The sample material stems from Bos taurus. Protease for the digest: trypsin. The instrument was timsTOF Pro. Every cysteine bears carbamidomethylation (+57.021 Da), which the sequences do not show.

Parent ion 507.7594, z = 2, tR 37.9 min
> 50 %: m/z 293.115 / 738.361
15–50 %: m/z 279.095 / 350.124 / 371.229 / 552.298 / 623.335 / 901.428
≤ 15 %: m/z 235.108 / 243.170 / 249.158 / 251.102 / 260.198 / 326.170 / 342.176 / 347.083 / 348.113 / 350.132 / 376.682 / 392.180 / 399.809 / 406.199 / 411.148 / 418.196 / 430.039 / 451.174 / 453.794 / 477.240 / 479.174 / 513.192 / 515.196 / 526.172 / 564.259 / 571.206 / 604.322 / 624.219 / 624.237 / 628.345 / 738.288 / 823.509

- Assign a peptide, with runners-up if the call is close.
  * LYDAYELK	0.99

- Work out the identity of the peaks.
  int(AY): 235.11
y2-NH3: 243.17
a2: 249.16
int(YD-CO): 251.10
y2: 260.20
int(YD): 279.10
int(YDA): 350.13
y3-H2O: 371.23
b3: 392.18
int(DAYE): 479.17
int(YDAY): 513.19
y4: 552.30
y5: 623.34
y6: 738.36
y7: 901.43